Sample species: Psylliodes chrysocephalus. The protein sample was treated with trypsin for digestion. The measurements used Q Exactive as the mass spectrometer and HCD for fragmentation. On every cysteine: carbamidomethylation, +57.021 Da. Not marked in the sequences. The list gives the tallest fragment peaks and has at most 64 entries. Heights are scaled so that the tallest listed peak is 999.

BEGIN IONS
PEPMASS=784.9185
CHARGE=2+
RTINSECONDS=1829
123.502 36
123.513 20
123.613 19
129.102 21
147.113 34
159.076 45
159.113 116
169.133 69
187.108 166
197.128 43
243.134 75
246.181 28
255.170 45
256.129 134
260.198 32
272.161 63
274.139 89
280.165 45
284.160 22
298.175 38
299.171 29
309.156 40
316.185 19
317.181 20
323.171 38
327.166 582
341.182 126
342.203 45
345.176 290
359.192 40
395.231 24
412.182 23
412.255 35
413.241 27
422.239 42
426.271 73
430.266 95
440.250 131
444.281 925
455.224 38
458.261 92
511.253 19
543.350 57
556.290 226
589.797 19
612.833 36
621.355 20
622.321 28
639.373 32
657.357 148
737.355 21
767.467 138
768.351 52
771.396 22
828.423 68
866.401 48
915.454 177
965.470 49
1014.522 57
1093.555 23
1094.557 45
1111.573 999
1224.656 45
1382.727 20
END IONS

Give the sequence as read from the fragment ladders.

At charge 2+, a precursor m/z of 784.9185 gives a neutral mass of 1567.822 Da.

y series read C-terminus first; origin at water plus a proton (19.018):
y1 147.113: +128.095 = K
y2 246.181: +99.068 = V
y(n) 657.357: +411.176 = residues not identified by this step
y(n) 771.396: +114.039 = N
y(n) 828.423: +57.027 = G
y(n) 915.454: +87.031 = S
y(n) 1014.522: +99.068 = V
y(n) 1111.573: +97.051 = P
y(n) 1224.656: +113.083 = L/I
y(n) 1382.727: +158.071 = possibly A + S, or G + T
Delta (MH+ - last y): 186.10 = possibly S + V

Reading the b ions from the N-terminus, with a proton (1.007) as the start:
b2 187.108: +186.101 = possibly S + V
b3 274.139: +87.031 = S
b4 345.176: +71.037 = A
b5 458.261: +113.085 = L/I

So far the sequence reads (186.101 Da)SALPVSGN(411.176 Da)VK, with masses in place of the unread parts. L is written for L/I.

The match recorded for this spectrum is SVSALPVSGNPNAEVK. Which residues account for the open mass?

The gap of 186.101 is SV, calculated 186.100.
The gap of 411.176 is PNAE, calculated 411.175.
Total: 1567.821 Da calculated, 1567.822 Da from the precursor.

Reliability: confident
Fragment assignments:
y1-H2O 129.102
y1 147.113
internal SA 159.076
a2 159.113
internal PV-CO 169.133
b2 187.108
internal PV 197.128
y2 246.181
b3-H2O 256.129
internal SAL 272.161
b3 274.139
internal PVS 284.160
a4 317.181
b4-H2O 327.166
internal PVSG 341.182
b4 345.176
internal PNAE 412.182
a5 430.266
b5-H2O 440.250
internal PVSGN 455.224
b5 458.261
internal PNAEV 511.253
y11(2+) 556.290
y12(2+) 612.833
y6 657.357
y7 771.396
y8 828.423
y9 915.454
y10 1014.522
y11-H2O 1093.555
y11-NH3 1094.557
y11 1111.573
y12 1224.656
y14 1382.727